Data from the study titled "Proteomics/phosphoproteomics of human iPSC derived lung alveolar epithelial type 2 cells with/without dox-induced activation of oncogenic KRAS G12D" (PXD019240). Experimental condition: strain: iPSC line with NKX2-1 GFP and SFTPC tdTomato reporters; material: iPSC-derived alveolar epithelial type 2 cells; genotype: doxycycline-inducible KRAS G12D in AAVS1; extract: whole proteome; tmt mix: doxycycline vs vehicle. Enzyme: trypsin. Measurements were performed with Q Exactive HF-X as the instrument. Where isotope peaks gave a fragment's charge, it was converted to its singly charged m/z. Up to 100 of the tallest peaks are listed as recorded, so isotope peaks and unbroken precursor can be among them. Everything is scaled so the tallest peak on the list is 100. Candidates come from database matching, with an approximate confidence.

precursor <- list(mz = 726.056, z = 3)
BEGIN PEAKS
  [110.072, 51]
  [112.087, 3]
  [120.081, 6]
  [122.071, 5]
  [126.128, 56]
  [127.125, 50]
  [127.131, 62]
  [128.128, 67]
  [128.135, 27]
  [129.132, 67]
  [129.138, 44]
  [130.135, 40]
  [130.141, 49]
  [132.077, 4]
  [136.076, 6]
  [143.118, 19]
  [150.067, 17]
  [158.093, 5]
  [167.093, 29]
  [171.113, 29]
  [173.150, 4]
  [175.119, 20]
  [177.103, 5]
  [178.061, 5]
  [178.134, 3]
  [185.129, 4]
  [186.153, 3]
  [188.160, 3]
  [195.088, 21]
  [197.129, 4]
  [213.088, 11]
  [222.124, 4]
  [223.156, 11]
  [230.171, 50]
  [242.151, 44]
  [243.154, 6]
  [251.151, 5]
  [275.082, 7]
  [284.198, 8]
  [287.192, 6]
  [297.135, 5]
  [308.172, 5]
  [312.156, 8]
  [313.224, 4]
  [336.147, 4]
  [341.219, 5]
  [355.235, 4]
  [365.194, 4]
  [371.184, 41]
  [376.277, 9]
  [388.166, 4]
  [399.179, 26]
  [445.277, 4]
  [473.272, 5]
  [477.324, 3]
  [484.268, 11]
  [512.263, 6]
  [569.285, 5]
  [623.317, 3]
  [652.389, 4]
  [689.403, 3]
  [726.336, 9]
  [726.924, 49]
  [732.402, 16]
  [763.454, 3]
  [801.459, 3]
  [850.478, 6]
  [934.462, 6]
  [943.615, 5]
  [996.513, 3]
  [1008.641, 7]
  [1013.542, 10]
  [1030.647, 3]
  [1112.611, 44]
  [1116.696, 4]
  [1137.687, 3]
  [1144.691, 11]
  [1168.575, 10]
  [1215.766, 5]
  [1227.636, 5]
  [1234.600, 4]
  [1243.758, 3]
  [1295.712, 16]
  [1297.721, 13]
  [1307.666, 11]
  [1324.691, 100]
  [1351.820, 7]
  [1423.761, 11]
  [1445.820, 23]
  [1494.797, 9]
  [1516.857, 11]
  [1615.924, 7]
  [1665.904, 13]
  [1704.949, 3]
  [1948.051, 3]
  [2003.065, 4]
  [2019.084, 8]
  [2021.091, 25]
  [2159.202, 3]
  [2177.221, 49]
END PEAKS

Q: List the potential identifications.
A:
#1 GFGHIGIAVPDVYSAC[Carbamidomethyl]K[TMT6plex]R, 0.99

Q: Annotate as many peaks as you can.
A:
imm. H	110.072
imm. R-NH3	112.087
imm. F	120.081
reporter ion	126.128
reporter ion	127.125
reporter ion	127.131
reporter ion	128.128
reporter ion	128.135
reporter ion	129.132
reporter ion	129.138
reporter ion	130.135
reporter ion	130.141
imm. Y	136.076
y1-NH3	158.093
y1	175.119
a2	177.103
intact tag	230.171
internal GIA	242.151
internal GIA iso1	243.154
internal IGI	284.198
internal GHI	308.172
internal VPD	312.156
internal GIAV	341.219
internal IGIA	355.235
internal GHIG	365.194
a4	371.184
b4	399.179
a5	484.268
b5	512.263
b6	569.285
y4	763.454
y5	850.478
y6-NH3	996.513
y6	1013.542
y7	1112.611
y8	1227.636
y9-NH3	1307.666
y9	1324.691
y10	1423.761
y11	1494.797

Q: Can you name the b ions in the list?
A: b4, b5 and b6.

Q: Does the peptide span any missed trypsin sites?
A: Uncut after K17; total 1.

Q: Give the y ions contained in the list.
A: y1, y4, y5, y6, y7, y8, y9, y10 and y11.